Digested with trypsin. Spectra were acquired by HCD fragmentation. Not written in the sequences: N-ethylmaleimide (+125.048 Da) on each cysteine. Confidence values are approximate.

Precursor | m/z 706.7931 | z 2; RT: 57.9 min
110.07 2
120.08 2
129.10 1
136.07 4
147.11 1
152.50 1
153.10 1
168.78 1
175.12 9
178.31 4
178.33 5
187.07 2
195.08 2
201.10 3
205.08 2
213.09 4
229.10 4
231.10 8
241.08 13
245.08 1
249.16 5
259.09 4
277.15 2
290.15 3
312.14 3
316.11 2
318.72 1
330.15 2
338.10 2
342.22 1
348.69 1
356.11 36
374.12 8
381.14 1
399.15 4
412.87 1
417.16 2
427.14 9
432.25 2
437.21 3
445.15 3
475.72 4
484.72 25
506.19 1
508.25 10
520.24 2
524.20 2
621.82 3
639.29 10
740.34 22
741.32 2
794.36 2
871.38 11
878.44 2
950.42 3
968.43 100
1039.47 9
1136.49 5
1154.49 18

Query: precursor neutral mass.
It comes to 1411.572 Da, via (m/z − 1.00728) × 2.

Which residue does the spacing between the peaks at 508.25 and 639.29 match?
The gap equals 131.04 and corresponds to methionine (M), which has a residue mass of 131.04.

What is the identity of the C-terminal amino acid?
R (arginine).

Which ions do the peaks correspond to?
175.12 = y_1, 290.15 = y_2, 437.21 = y_3, 508.25 = y_4, 639.29 = y_5, 740.34 = y_6, 871.38 = y_7, 968.43 = y_8, 484.72 = y_8++, 1039.47 = y_9, 520.24 = y_9++, 1154.49 = y_10, 259.09 = b_2, 374.12 = b_3, 445.15 = b_4, 950.42 = y_8-H2O, 475.72 = y_8-H2O++, 1136.49 = y_10-H2O, 241.08 = b_2-H2O, 356.11 = b_3-H2O, 427.14 = b_4-H2O, 524.20 = b_5-H2O, 231.10 = a_2, 417.16 = a_4, 187.07 = internal DA, 201.10 = internal PM-CO, 229.10 = internal PM, 245.08 = internal ED, 312.14 = internal PMT-H2O, 316.11 = internal EDA, 330.15 = internal PMT, 120.08 = immonium F

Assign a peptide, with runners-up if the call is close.
EEDAPMTMAFDR - 99%

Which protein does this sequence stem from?
FGENESH: predicted gene_13.73 protein (FGENESH: predicted gene_13.73, A0A0K3CNW8, Rhodotorula toruloides), residues 81 to 92; the same sequence is also encoded elsewhere (other genes: 1).

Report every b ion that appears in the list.
b2, b3 and b4.

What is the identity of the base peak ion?
That peak, m/z 968.43, is y_8: the last 8 residues (PMTMAFDR), charge 1+.

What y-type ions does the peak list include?
y1, y2, y3, y4, y5, y6, y7, y8, y9 and y10.